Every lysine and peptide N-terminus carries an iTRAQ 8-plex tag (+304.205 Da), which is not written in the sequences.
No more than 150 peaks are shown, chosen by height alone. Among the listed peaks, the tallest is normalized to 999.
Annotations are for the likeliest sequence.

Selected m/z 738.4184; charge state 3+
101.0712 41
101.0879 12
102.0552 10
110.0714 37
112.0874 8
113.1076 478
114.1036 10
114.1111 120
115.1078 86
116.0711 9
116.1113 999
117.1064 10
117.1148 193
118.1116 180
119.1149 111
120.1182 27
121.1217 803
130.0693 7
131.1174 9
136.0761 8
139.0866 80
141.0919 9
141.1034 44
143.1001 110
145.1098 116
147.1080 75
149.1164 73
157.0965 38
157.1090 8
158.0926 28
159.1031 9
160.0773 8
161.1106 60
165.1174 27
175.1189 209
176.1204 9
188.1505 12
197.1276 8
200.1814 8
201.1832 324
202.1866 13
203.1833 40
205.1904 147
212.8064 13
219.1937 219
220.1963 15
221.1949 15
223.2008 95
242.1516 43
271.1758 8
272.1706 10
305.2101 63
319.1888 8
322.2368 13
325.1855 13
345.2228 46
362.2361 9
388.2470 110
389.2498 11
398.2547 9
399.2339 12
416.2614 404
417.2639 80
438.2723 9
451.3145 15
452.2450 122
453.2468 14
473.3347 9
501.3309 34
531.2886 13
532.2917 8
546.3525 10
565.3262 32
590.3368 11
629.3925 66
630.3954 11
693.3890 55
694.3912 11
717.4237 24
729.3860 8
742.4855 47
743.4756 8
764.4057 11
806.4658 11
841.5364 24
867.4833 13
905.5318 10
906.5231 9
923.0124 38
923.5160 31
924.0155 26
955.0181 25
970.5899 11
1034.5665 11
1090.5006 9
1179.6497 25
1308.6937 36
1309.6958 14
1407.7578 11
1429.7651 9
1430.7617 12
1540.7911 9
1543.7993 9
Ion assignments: 175.1189 [y1 +R], 345.2228 [y3 +GI], 416.2614 [y4 +A], 531.2886 [y5 +D], 1179.6497 [y8 +ESK], 590.3368 [y8++], 1308.6937 [y9 +E], 1407.7578 [y10 +V], 452.2450 [b1 +M[+15.9949]], 565.3262 [b2 +L], 693.3890 [b3 +Q], 806.4658 [b4 +L], 905.5318 [b5 +V], 1034.5665 [b6 +E], 157.1090 [y1-H2O], 158.0926 [y1-NH3], 271.1758 [y2-NH3], 399.2339 [y4-NH3], 501.3309 [b2-CH4SO], 841.5364 [b5-CH4SO], 955.0181 [b12-NH3++], 764.4057 [ESKD internal], 101.0712 [imm Q], 102.0552 [imm E], 112.0874 [imm R-NH3], 305.2101 [intact tag], 113.1076 [reporter ion], 114.1036 [reporter ion], 114.1111 [reporter ion], 115.1078 [reporter ion], 116.1113 [reporter ion], 117.1064 [reporter ion], 117.1148 [reporter ion], 118.1116 [reporter ion], 119.1149 [reporter ion], 120.1182 [reporter ion], 121.1217 [reporter ion], 176.1204 [y1 iso1], 417.2639 [y4 iso1], 453.2468 [b1 iso1], 532.2917 [y5 iso1], 694.3912 [b3 iso1], 1309.6958 [y9 iso1]
Top hit: M[+15.9949]LQLVEESKDAGIR - 99%
PTMs: oxidation on M1; Formula: C81[13C]14H165N25[15N]2O30S; Mass error: -0.6 ppm; Share of listed intensity explained: 66%; Bond coverage: 10 of 13; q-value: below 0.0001; Source protein: Multifunctional fusion protein (A0A3Q1FBZ5); Residues: 32-45; Organism: Acanthochromis polyacanthus

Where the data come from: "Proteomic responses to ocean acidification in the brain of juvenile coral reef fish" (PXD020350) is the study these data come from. Source organism: Acanthochromis polyacanthus. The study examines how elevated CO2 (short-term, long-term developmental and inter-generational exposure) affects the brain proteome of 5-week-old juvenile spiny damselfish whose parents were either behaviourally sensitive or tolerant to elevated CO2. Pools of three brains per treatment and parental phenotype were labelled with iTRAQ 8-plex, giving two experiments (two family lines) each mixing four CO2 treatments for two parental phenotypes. The sample: material: whole brain; time: juvenile, 5 weeks old; extract: protein, tryptic peptides, SCX fractionated; mixed channels: control and elevated CO2 (short-term, long-term, inter-generational) for sensitive and tolerant parental phenotypes. The protease here was trypsin. Run on Q Exactive HF.